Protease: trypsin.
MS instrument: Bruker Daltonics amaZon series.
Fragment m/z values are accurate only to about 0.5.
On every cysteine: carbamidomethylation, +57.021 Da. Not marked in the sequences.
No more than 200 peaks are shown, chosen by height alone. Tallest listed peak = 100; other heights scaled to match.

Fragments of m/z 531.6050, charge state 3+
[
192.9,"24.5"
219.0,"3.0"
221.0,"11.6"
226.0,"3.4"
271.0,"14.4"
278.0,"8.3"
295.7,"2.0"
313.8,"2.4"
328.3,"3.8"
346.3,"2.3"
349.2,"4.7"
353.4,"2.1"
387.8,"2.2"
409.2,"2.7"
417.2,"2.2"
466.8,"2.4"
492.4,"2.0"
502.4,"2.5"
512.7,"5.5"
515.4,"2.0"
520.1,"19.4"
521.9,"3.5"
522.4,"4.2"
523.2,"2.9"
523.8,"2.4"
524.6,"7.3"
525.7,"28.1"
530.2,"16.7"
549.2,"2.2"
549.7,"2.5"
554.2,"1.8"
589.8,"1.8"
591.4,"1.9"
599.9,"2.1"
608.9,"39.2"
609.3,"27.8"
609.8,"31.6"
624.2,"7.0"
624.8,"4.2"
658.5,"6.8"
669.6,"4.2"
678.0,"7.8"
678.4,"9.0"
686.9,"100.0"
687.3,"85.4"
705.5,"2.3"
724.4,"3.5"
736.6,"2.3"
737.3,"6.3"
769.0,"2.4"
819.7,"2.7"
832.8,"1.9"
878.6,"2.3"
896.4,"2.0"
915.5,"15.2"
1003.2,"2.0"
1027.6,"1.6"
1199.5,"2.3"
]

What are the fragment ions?
y3 +KAK (346.3), y5²⁺ +ED (295.7), y8²⁺ +LND (466.8), y10²⁺ +FH (608.9), y11²⁺ +V (658.5), y12²⁺ +G (686.9), b2 +GY (221.0), b3 +G (278.0), b7²⁺ (387.8), b9²⁺ +ND (502.4), b11²⁺ +ED (624.2), y8-NH3 (915.5), y10-NH3 (1199.5), a2 (192.9), parent-H2O³⁺ (525.7)

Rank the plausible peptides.
GYGVFHLNDEDKAK
Conf.: 0.99
Other possibilities: nothing close

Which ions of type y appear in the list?
y3, y5, y8, y10, y11 and y12.

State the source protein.
Formylmethanofuran dehydrogenase subunit E domain-containing protein (dnm_057640, A0A975BQA2), residues 271 to 284.

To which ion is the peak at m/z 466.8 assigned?
At m/z 466.8: y8²⁺, corresponding to the last 8 residues (LNDEDKAK), charge 2+.